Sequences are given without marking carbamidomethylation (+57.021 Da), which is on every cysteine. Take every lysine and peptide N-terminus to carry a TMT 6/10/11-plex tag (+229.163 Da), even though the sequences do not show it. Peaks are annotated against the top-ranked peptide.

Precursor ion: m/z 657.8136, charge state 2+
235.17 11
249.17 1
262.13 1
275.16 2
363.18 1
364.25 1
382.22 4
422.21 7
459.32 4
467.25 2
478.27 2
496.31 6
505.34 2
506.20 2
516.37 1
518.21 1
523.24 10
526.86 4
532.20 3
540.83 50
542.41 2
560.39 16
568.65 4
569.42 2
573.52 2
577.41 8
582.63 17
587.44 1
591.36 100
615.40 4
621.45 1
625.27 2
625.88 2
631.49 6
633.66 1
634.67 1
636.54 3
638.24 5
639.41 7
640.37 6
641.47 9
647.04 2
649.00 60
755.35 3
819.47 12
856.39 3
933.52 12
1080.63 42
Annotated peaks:
mz,ion
235.17,y2 +TD
382.22,y3 +F
496.31,y4 +N
755.35,y6 +VC
856.39,y7 +T
459.32,b2 +TQ
560.39,b3 +T
819.47,b5 +VC
933.52,b6 +N
1080.63,b7 +F
478.27,y4-18
638.24,y5-18
542.41,b3-18
641.47,b4-18
631.49,a4
649.00,parent-18^2+
Hits: {"TQTVCNFTD": "99%"}
Modifications: only the fixed ones
Elemental formula: C52[13C]4H88N13[15N]O20S
Precursor error: +0.1 ppm
Matched intensity: 44%
Precursor neutral mass: 1313.613 Da
Specificity: one end was not made by the enzyme

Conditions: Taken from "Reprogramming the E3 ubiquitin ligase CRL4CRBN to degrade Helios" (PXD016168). The biological source of the sample is Homo sapiens. The sample: run type: fraction series; strain: Jurkat; material: cells; health: T-cell acute lymphoblastic leukemia cell line; time: 4 hours; tmt channels: vehicle (DMSO) x3, ALV1 1 µM, ALV2 1 µM; fraction: 16. Enzyme: trypsin. The fragmentation method was CID, and the measurements were made on Orbitrap Fusion Lumos. Fragments were measured at unit resolution, so match them within 0.5 m/z.